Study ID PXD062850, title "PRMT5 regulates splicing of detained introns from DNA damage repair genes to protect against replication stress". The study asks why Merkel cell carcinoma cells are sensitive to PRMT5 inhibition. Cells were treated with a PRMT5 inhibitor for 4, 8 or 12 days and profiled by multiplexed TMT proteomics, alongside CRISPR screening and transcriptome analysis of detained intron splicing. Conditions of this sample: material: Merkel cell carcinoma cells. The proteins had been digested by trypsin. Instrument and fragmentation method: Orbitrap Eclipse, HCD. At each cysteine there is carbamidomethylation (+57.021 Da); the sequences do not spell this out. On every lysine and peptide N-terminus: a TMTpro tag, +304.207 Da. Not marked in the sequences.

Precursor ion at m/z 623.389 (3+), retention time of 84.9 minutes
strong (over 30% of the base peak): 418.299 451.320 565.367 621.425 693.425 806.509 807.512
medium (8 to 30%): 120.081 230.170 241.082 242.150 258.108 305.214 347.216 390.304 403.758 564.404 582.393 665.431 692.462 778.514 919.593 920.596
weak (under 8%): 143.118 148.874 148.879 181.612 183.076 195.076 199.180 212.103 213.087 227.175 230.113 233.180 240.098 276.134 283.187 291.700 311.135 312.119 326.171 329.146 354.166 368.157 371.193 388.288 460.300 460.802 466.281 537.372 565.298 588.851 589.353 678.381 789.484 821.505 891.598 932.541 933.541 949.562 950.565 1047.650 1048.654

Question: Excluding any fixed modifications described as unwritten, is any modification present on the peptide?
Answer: No, nothing to report.

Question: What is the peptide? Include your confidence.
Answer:
1) IIQFIQEQLK [99%]

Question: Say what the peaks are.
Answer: 451.320 [y(1)] | 807.512 [b(4) M+1] | 806.509 [b(4)] | 418.299 [b(1)] | 692.462 [y(3)] | 919.593 [b(5)] | 564.404 [y(2)] | 305.214 [cleaved tag] | 390.304 [a(1)] | 120.081 [imm(F)] | 778.514 [a(4)] | 821.505 [y(4)] | 371.193 [IQE internal] | 466.281 [y(5)-H2O 2+] | 1048.654 [b(6) M+1] | 949.562 [y(5)] | 1047.650 [b(6)] | 932.541 [y(5)-NH3] | 789.484 [b(4)-NH3] | 891.598 [a(5)]

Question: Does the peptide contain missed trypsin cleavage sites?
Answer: Missed sites: 0.

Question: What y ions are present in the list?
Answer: y1, y2, y3, y4 and y5.

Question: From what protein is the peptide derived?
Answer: von Willebrand factor A domain-containing protein 3B (VWA3B, Q502W6), residues 530 to 539.